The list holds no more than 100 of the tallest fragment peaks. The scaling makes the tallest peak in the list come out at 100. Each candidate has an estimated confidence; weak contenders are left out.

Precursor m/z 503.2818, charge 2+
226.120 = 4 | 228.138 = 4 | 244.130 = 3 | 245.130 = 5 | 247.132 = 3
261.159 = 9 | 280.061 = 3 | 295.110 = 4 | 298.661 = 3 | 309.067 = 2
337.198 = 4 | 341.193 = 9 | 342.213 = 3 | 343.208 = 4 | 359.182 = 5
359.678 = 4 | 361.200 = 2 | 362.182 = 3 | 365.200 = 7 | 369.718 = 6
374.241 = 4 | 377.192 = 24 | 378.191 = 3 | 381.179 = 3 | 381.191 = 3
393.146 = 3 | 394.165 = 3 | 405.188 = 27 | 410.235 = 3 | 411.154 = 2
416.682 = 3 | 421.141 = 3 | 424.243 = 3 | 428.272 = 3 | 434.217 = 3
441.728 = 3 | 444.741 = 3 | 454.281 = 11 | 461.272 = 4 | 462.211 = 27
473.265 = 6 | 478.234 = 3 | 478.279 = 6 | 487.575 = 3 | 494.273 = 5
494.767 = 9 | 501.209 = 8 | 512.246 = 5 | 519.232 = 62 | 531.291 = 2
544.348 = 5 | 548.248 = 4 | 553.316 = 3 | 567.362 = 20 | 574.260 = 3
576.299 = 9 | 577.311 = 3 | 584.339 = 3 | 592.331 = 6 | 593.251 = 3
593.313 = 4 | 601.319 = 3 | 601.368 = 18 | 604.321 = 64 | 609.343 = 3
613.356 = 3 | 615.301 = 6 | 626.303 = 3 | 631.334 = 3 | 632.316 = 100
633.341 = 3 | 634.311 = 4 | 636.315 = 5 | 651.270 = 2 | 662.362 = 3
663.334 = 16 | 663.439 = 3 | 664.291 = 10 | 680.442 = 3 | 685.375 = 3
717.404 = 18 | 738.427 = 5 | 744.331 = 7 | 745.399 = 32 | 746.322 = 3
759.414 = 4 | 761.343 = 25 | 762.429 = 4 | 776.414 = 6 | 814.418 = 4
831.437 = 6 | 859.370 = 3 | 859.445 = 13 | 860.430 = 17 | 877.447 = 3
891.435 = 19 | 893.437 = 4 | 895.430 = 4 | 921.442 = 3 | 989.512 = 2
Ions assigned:
* 244.13 = y2-NH3+
* 261.16 = y2+
* 361.20 = y7-NH3++
* 369.72 = y7++
* 374.24 = y3+
* 377.19 = a4+
* 405.19 = b4+
* 434.22 = a5+
* 462.21 = b5+
* 494.27 = p-H2O++
* 494.77 = p-NH3++
* 519.23 = b6+
* 544.35 = y5+
* 584.34 = y6-NH3+
* 601.37 = y6+
* 604.32 = a7+
* 632.32 = b7+
* 717.40 = a8+
* 738.43 = y7+
* 745.40 = b8+
* 859.45 = b9+
Candidates, best first:
  [Glu->pyro-Glu]-EGVHGGLINK, 0.75
Neutral mass: 1004.549 Da

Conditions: Organism: Homo sapiens. Pathological Tau was isolated from post-mortem brains of people with different tauopathies (Alzheimer disease, familial AD, chronic traumatic encephalopathy, corticobasal degeneration, Pick's disease, progressive supranuclear palsy, dementia with Lewy bodies) and healthy controls to map disease-specific post-translational modifications. This subset holds data-dependent acquisition runs of sarkosyl-insoluble Tau fractions from Alzheimer disease and chronic traumatic encephalopathy cases. Sample details: material: cerebral cortex; clinical group: chronic traumatic encephalopathy; extract: sarkosyl-insoluble fraction. Cleavage enzyme: trypsin. The mass spectrometer was timsTOF Pro.